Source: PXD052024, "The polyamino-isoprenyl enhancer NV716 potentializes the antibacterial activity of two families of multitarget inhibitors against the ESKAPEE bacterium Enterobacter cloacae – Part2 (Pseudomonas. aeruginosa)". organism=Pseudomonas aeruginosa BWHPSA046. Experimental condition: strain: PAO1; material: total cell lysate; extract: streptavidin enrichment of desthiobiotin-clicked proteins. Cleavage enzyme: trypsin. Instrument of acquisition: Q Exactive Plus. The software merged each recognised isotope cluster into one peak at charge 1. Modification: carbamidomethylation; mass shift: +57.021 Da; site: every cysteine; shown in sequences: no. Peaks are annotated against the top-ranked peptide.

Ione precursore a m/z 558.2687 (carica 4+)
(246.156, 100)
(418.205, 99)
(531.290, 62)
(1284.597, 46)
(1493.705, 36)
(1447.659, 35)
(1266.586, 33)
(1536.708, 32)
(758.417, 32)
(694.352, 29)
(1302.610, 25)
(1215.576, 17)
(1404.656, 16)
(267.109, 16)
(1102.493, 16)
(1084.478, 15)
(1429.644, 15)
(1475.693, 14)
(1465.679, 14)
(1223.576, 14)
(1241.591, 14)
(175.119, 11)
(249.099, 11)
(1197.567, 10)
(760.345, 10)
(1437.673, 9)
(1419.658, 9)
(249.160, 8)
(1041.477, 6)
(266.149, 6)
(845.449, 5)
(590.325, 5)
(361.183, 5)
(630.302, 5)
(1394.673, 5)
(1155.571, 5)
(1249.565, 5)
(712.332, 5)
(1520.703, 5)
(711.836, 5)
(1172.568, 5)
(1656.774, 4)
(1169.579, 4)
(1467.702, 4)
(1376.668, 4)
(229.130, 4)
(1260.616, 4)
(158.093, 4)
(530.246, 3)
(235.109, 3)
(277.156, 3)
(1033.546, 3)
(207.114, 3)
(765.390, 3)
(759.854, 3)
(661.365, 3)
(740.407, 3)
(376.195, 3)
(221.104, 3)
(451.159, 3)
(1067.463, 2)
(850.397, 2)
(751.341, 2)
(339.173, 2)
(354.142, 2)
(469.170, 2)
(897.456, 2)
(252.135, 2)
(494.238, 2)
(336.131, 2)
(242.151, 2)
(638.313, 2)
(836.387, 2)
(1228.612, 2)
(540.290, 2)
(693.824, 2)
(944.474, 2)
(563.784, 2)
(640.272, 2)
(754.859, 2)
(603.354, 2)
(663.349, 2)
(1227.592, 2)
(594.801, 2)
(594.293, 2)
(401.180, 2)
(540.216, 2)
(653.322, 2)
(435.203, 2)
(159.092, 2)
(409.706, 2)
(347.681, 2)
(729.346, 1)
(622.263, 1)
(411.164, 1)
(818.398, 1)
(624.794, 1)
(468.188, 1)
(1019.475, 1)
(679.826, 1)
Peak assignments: 175.12 = y1 +R, 246.16 = y2 +A, 361.18 = y3 +D, 418.21 = y4 +G, 531.29 = y5 +L, 266.15 = y5++, 694.35 = y6 +Y, 347.68 = y6++, 765.39 = y7 +A, 267.11 = b2 +EH, 354.14 = b3 +S, 469.17 = b4 +D, 640.27 = b5 +K[Carbamyl], 494.24 = b8++ +PLH, 1102.49 = b9 +D, 1215.58 = b10 +I, 1302.61 = b11 +S, 1465.68 = b12 +Y, 1536.71 = b13 +A, 158.09 = y1-NH3, 229.13 = y2-NH3, 401.18 = y4-NH3, 249.10 = b2-H2O, 336.13 = b3-H2O, 451.16 = b4-H2O, 622.26 = b5-H2O, 1084.48 = b9-H2O, 1197.57 = b10-H2O, 1284.60 = b11-H2O, 1447.66 = b12-H2O, 759.85 = b13-H2O++, 760.35 = b13-NH3++, 1019.48 = b18-H2O++, 1437.67 = a12, 207.11 = internal-YA-CO, 235.11 = internal-YA, 249.16 = internal-YL-CO, 277.16 = internal-YL, 663.35 = internal-PLHDIS
Candidates, best first:
1) EHSDK[Carbamyl]PLHDISYAYLGDAR [0.90]
Modified residues: carbamylation on K5
Theoretical neutral mass: 2229.0451 Da
Intensity explained: 65%
Backbone bonds with an ion: 15 of 18
Source protein: Ornithine carbamoyltransferase, catabolic (arcB, P08308)
Residues: 148-166
Taxon: Pseudomonas aeruginosa
Observed mass: 2229.046 Da